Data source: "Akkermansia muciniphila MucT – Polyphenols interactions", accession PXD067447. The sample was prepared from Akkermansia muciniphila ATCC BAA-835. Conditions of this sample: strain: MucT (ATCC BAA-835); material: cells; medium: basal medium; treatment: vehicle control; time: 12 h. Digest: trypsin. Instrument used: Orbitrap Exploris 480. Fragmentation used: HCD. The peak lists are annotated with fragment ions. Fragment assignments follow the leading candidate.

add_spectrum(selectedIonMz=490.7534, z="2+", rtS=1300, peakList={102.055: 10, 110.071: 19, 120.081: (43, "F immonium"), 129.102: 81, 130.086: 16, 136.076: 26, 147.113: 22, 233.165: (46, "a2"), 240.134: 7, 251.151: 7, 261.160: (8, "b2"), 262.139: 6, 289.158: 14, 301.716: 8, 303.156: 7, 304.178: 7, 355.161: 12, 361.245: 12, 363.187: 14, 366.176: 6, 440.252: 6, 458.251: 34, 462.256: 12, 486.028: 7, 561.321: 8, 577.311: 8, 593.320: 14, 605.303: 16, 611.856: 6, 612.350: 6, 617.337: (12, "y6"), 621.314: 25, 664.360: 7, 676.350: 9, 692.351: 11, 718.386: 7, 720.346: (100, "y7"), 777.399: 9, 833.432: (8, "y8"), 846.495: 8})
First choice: FICSNAGLR
Confidence: 0.90
Mods: none
Molecular formula: C42H69N13O12S
Calculated mass: 979.4909 Da
Matched intensity: 32%
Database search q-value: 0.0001
Source protein: Type II and III secretion system protein (Amuc_1098, B2UR39)
Location: 393-401
Order not shown by the fragments: S4-R9
Likely also present: RFPGYATDVVTDK/3 at m/z 490.25, with y1 147.113, y2 262.139, b2 304.178, y3 363.187, b4 458.251, y4 462.256, y5 561.321, b5 621.314, y6 676.350, b6 692.351, y7 777.399